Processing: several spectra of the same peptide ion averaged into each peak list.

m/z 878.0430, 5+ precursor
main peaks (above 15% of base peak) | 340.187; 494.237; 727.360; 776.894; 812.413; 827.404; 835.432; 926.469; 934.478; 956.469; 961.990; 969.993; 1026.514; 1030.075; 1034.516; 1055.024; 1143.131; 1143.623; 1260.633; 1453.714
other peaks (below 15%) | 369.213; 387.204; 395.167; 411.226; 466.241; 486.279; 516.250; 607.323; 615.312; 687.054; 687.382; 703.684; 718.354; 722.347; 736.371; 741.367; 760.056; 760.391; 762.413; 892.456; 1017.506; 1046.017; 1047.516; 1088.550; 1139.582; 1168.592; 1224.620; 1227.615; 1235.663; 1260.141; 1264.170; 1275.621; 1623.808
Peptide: AADHVIDIGPGAGVHGGEVVAEGPLEAIMAVPESLTGQYMSGKR
Probability correct: 90%
PTMs: none
Molecular formula: C190H305N53O62S2
Monoisotopic mass: 4385.1784 Da
Protein match: UvrABC system protein A (uvrA, P0A698)
Protein's organism: Escherichia coli
Explained peaks: 340.187: internal PLE; 387.204: internal AIMA; 395.167: b(4); 411.226: internal PLEA; 466.241: a(5); 494.237: b(5); 607.323: b(6); 703.684: b(23)+++; 718.354: y(13)-H2O++; 722.347: b(7); 727.360: y(13)++; 741.367: y(6); 760.056: y(21)+++; 760.391: y(21)+++ iso1; 776.894: y(14)++; 812.413: y(15)++; 827.404: b(18)++; 835.432: b(8); 892.456: b(9); 934.478: y(17)++; 961.990: b(21)++; 969.993: y(18)++; 1017.506: b(22)-H2O++; 1026.514: b(22)++; 1034.516: y(19)++; 1046.017: b(23)-H2O++; 1055.024: b(23)++; 1139.582: y(21)++; 1224.620: b(26)++; 1227.615: y(11); 1260.141: b(27)++; 1260.633: y(38)+++; 1453.714: y(13); 1623.808: y(15)

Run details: Sample: Escherichia coli. Fragmentation type: HCD.